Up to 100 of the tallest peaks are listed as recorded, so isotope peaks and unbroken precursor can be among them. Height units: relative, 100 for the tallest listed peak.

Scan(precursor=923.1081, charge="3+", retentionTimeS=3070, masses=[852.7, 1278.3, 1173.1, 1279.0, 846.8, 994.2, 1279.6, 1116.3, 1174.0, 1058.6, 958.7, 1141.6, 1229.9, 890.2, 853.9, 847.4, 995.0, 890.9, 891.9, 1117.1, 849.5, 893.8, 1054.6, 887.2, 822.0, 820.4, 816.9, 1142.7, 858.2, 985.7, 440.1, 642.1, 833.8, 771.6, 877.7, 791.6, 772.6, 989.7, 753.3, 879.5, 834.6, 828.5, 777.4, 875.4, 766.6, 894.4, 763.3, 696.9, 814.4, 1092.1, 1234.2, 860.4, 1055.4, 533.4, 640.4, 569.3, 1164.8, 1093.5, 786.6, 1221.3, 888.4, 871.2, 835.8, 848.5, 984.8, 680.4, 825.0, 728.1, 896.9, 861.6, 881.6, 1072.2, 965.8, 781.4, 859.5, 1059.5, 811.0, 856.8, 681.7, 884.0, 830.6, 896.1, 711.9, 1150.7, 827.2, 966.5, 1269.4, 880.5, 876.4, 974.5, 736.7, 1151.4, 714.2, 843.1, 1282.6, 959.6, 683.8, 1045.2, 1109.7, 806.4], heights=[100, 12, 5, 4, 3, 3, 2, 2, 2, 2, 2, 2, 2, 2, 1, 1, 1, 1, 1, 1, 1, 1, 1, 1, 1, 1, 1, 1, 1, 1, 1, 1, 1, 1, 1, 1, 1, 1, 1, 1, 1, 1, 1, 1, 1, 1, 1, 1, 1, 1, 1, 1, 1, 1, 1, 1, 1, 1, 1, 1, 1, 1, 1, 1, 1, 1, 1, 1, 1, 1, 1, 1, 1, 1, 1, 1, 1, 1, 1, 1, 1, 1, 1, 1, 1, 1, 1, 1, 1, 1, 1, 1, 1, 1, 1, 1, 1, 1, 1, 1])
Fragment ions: 852.7 y_23^3+, 958.7 y_17^2+, 1058.6 y_19^2+, 1116.3 y_20^2+, 1173.1 y_21^2+, 1278.3 y_23^2+
Putative peptide: VLPLNDEALC[Carbamidomethyl]TSGDYENLTEGSNKK - strong
Modifications: carbamidomethylation on C10; Monoisotopic mass: 2766.3018 Da; Precursor error: +0.2 ppm; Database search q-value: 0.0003; Protein: FAD-binding FR-type domain-containing protein (TCDM_07893, V5ATK8); Location: 258-282; Measured neutral mass: 2766.302 Da

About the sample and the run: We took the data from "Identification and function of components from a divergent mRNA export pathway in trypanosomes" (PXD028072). The sample was taken from Trypanosoma cruzi Dm28c. The sample: strain: Dm28c; treatment: pull-down bait TcSub2. Proteolysis was carried out with trypsin. The spectra were recorded on LTQ Orbitrap XL ETD. MS2 resolution: low (0.5 m/z tolerance).